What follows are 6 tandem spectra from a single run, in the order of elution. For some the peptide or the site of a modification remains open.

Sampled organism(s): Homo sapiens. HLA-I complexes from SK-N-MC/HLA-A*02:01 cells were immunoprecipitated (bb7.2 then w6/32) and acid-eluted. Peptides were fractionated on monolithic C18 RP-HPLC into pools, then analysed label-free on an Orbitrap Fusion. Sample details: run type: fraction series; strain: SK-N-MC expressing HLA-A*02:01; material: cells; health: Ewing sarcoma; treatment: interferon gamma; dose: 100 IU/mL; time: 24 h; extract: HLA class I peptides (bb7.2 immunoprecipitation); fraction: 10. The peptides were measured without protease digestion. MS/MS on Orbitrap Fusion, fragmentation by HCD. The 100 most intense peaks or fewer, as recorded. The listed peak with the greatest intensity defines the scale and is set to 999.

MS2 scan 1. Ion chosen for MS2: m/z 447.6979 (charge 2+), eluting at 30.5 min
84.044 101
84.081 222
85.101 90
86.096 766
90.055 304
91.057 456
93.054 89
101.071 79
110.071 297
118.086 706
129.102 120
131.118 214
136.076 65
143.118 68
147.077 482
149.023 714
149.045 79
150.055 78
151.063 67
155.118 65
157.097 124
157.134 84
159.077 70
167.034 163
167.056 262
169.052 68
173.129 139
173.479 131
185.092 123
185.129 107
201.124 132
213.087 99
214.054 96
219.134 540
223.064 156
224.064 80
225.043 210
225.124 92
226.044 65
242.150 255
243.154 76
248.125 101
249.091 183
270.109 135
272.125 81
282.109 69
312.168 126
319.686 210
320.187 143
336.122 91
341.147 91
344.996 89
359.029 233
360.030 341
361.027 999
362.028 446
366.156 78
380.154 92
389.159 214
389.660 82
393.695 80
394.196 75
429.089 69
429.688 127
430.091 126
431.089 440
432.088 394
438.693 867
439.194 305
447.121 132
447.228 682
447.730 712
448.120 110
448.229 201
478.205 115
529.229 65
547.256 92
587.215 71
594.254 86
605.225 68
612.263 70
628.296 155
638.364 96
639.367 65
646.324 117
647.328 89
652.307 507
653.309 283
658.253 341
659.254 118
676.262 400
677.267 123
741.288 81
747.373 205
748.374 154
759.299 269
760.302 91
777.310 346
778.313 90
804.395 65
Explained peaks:
438.69 prec-H2O²⁺
118.09 y1
219.13 y2
676.26 b7
777.31 b8
658.25 b7-H2O
439.19 prec-H2O²⁺+i
759.30 b8-H2O
249.09 b2
628.30 y7-H2O
270.11 internal-PDG
201.12 y2-H2O
677.27 b7+i
185.09 b2-CH4SO
659.25 b7-H2O+i
341.15 internal-PDGA
336.12 b3
760.30 b8-H2O+i
778.31 b8+i
272.13 b3-CH4SO
587.22 b6-H2O
612.26 b7-CH4SO
605.23 b6
Potential peptides:
1. TM[Oxidation]SPDGATV, probability 0.90
Modified residues: oxidation on M2; Neutral mass: 893.381 Da

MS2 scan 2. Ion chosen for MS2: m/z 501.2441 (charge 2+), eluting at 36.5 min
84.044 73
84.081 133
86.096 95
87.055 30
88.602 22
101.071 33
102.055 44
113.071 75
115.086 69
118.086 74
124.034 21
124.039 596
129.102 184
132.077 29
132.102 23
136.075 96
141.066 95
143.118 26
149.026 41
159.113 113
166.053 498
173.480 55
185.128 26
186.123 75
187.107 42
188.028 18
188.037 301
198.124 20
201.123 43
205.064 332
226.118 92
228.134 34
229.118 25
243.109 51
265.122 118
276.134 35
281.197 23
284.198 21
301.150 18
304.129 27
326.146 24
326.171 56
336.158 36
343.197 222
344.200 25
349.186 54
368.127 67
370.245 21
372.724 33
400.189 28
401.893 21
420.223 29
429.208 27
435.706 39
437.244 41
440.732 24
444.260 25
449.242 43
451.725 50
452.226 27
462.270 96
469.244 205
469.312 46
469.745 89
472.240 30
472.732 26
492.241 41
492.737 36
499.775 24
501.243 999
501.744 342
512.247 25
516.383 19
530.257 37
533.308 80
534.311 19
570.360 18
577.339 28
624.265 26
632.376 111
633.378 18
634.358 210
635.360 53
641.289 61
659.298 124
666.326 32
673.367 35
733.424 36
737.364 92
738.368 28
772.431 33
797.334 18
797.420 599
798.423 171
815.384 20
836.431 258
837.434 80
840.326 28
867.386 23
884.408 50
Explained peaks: no ion series assigned
Potential peptides: unidentified
Neutral mass: 1000.474 Da

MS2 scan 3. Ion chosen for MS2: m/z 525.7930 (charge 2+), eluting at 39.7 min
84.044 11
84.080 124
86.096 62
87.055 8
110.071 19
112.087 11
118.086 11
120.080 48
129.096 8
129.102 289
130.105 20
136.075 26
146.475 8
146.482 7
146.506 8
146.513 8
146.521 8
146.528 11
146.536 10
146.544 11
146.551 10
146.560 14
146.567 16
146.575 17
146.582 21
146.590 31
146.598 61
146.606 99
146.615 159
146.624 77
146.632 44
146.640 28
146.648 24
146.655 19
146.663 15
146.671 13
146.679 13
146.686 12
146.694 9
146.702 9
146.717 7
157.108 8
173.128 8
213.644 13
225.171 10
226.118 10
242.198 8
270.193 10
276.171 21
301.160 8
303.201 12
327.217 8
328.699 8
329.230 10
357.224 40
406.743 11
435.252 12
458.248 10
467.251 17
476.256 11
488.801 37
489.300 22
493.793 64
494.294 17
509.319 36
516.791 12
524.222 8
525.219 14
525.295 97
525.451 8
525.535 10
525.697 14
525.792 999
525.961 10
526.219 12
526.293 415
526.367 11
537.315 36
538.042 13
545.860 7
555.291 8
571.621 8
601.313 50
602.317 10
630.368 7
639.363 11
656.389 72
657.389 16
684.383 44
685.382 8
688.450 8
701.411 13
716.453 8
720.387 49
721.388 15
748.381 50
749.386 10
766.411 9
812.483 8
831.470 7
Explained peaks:
525.79 prec²⁺
526.29 prec²⁺+i
84.08 K-NH3 immonium
493.79 prec-CH4SO²⁺
86.10 L/I immonium
748.38 b6
601.31 b5
720.39 a6
120.08 F immonium
684.38 b6-CH4SO
357.22 b3
537.32 b5-CH4SO
494.29 prec-CH4SO²⁺+i
467.25 b8²⁺
721.39 a6+i
516.79 prec-H2O²⁺
303.20 y3
118.09 y1
112.09 R-NH3 immonium
270.19 b2
749.39 b6+i
458.25 b8-H2O²⁺
329.23 a3
602.32 b5+i
812.48 b7-CH4SO
301.16 b5²⁺
242.20 a2
685.38 b6-CH4SO+i
Potential peptides:
1. RISPM[Oxidation]FKGV, probability 0.85
Modified residues: oxidation on M5; Neutral mass: 1049.571 Da

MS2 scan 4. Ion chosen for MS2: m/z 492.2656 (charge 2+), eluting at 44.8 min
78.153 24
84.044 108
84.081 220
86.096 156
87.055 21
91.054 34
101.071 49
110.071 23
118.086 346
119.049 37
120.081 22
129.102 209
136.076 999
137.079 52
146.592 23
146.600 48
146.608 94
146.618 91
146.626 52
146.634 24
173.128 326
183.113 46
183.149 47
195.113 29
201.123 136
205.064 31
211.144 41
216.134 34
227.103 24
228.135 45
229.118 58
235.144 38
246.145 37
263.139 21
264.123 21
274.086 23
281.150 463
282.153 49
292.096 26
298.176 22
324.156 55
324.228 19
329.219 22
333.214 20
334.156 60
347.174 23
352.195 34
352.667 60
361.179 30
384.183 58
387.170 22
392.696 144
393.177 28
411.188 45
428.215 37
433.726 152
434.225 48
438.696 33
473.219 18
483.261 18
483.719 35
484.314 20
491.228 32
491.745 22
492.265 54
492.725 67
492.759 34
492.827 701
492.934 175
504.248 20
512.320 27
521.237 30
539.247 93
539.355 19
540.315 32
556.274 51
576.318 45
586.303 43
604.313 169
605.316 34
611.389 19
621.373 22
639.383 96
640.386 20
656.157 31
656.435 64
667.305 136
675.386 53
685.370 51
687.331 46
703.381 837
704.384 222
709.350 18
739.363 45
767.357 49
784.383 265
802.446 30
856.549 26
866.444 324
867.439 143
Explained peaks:
136.08 Y immonium
703.38 b7
281.15 y2
118.09 y1
866.44 b8
704.38 b7+i
84.08 K-NH3 immonium
604.31 b6
86.10 L/I immonium
433.73 b8²⁺
639.38 b7-CH4SO
492.27 prec²⁺
675.39 a7
137.08 Y immonium+i
685.37 b7-H2O
282.15 y2+i
434.23 b8²⁺+i
183.11 b2-NH3
576.32 a6
586.30 b6-H2O
605.32 b6+i
352.20 b7²⁺
540.32 b6-CH4SO
205.06 internal-M[Oxidation]G
802.45 b8-CH4SO
292.10 internal-M[Oxidation]GS
347.17 b3
274.09 internal-M[Oxidation]GS-H2O
387.17 b4-NH3
263.14 y2-H2O
640.39 b7-CH4SO+i
483.26 prec-H2O²⁺
473.22 b5-H2O
Potential peptides:
1. KAM[Oxidation]GSIVYV, probability 0.95
Modified residues: oxidation on M3; Neutral mass: 982.517 Da
Probably co-isolated: SLPPESQQV (2+, m/z 492.75): b2 201.12, y2 246.15, b3 298.18, y6 687.33, b7 739.36, y7 784.38

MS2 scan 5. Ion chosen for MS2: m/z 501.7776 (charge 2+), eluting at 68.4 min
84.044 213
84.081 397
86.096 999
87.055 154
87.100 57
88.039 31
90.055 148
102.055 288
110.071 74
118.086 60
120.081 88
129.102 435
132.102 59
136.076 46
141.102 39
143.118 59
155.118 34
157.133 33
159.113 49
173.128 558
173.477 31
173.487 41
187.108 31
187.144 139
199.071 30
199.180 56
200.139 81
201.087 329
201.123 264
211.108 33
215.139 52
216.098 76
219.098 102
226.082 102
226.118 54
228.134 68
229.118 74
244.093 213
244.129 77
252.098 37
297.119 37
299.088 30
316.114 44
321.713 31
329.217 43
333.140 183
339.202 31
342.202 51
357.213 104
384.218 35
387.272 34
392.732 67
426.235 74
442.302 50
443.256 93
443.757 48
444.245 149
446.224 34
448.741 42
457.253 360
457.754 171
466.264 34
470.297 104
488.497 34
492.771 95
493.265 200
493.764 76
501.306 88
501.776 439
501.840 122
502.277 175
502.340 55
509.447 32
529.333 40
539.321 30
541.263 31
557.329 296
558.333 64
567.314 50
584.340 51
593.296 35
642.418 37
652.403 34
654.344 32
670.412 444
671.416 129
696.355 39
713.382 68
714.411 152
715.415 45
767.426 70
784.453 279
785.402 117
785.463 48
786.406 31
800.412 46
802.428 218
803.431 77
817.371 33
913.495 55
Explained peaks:
86.10 L/I immonium
173.13 a2
670.41 b6
501.78 prec²⁺
84.08 K-NH3 immonium
457.25 b8²⁺
201.09 y2-H2O
557.33 b5
102.06 E immonium
784.45 b7
201.12 b2
802.43 y7
244.09 internal-NE
84.04 E-H2O immonium
493.27 prec-NH3²⁺
333.14 y3
502.28 prec²⁺+i
457.75 b8²⁺+i
87.06 N immonium
90.06 y1
671.42 b6+i
785.40 y7-NH3
357.21 internal-EVK
470.30 internal-EVKI
226.08 internal-NE-H2O
219.10 y2
492.77 prec-H2O²⁺
200.14 internal-IN-CO
803.43 y7+i
216.10 internal-NE-CO
493.76 prec-NH3²⁺+i
229.12 internal-EV
767.43 b7-NH3
228.13 internal-IN
392.73 b7²⁺
558.33 b5+i
87.10 L/I immonium+i
913.50 b8
785.46 b7+i
316.11 y3-NH3
448.74 b8-NH3²⁺
529.33 a5
642.42 a6
384.22 b7-NH3²⁺
446.22 y4
652.40 b6-H2O
211.11 internal-EV-H2O
339.20 internal-EVK-H2O
786.41 y7-NH3+i
539.32 b5-H2O
Potential peptides:
1. VTEVKINEA, probability 0.85
Modified residues: none; Neutral mass: 1001.541 Da

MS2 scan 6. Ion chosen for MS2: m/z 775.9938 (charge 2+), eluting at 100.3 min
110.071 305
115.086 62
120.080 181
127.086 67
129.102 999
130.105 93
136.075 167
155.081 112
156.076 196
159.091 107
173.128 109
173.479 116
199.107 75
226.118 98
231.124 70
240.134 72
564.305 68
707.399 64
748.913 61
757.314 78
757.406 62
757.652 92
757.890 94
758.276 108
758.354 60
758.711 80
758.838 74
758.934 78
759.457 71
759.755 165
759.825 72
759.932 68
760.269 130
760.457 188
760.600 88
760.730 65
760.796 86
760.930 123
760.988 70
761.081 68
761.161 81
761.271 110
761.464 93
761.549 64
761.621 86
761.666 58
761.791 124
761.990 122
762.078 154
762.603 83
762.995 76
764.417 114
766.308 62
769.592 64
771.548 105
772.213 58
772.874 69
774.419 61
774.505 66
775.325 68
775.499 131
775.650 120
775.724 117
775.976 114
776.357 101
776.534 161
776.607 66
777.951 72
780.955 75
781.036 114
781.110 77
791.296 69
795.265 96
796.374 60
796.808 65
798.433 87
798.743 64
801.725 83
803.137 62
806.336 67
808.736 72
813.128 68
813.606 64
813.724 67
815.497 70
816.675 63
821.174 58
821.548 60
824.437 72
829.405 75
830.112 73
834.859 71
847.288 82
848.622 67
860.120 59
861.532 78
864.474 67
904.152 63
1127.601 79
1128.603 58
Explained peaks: no ion series assigned
Potential peptides: none found
Neutral mass: 1549.973 Da